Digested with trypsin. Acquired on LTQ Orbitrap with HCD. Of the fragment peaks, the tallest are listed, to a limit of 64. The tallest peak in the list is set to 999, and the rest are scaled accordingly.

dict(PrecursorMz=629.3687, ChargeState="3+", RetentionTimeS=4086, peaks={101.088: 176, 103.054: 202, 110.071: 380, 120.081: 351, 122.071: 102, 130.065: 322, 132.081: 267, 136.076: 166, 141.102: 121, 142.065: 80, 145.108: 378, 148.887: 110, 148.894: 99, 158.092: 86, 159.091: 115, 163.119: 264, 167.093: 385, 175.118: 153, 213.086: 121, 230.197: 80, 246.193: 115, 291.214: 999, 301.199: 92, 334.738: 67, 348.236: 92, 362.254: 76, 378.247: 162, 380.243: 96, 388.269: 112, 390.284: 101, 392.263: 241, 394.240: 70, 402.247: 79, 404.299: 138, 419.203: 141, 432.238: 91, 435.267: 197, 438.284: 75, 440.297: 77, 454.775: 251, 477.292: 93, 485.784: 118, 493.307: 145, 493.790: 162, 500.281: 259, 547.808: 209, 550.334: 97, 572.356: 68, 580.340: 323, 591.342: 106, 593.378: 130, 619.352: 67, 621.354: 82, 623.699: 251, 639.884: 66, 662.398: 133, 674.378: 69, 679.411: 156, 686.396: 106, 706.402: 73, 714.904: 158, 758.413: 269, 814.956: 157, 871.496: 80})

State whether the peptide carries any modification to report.
Yes, the peptide is modified: an iTRAQ 4-plex tag on the N-terminus, carbamidomethylation on H9 and an iTRAQ 4-plex tag on K15.

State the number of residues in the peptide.
It contains 15 residues.

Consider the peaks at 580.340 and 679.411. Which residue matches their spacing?
The separation is 99.071, consistent with valine (V) at residue mass 99.068.

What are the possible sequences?
* (+144.10)-LLSGGNTLH(+57.02)LVSTTK(+144.10) (fairly confident)

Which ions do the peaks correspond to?
291.214 y(1), 392.263 y(2), 493.307 y(3), 580.340 y(4), 679.411 y(5), 493.790 y(7)²⁺, 550.334 y(8)²⁺, 714.904 y(12)²⁺, 758.413 y(13)²⁺, 814.956 y(14)²⁺, 572.356 b(5), 686.396 b(6), 547.808 b(9)²⁺, 440.297 b(3)-H2O, 230.197 a(1), 623.699 parent-NH3³⁺, 110.071 immonium H, 145.108 tag ion

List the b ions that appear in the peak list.
b5, b6 and b9.

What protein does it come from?
Apolipoprotein B-100 (APOB, P04114), residues 935 to 949.